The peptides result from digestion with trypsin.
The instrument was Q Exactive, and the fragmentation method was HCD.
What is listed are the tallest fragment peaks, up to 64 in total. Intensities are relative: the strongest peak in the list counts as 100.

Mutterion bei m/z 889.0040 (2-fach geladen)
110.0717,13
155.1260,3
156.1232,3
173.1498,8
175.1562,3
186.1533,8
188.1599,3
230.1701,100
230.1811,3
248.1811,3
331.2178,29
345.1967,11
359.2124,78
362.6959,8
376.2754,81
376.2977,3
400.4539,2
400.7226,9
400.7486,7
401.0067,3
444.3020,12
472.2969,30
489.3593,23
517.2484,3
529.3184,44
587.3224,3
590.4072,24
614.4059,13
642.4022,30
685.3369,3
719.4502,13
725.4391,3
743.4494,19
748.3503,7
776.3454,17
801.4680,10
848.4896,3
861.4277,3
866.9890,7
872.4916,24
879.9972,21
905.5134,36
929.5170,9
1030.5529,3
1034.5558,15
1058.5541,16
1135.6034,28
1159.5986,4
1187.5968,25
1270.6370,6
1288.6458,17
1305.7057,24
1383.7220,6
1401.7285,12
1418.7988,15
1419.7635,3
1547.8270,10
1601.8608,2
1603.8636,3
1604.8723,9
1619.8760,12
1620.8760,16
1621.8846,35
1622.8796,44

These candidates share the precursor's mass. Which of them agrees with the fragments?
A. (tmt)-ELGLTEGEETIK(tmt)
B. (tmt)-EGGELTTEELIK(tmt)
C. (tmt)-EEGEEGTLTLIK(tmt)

A, i.e. (tmt)-ELGLTEGEETIK(tmt). Totals of matched b and y ions: 21 for A, 6 for B and 6 for C.

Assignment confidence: confident
Assignments:
m/z 376.2754: y(1)
m/z 489.3593: y(2)
m/z 590.4072: y(3)
m/z 719.4502: y(4)
m/z 848.4896: y(5)
m/z 905.5134: y(6)
m/z 1034.5558: y(7)
m/z 1135.6034: y(8)
m/z 1305.7057: y(10)
m/z 1418.7988: y(11)
m/z 359.2124: b(1)
m/z 472.2969: b(2)
m/z 529.3184: b(3)
m/z 642.4022: b(4)
m/z 743.4494: b(5)
m/z 872.4916: b(6)
m/z 929.5170: b(7)
m/z 1058.5541: b(8)
m/z 1187.5968: b(9)
m/z 1288.6458: b(10)
m/z 1401.7285: b(11)
m/z 725.4391: b(5)-H2O
m/z 1270.6370: b(10)-H2O
m/z 1383.7220: b(11)-H2O
m/z 331.2178: a(1)
m/z 444.3020: a(2)
m/z 614.4059: a(4)
m/z 1159.5986: a(9)
m/z 879.9972: precursor-H2O++
m/z 230.1701: intact tag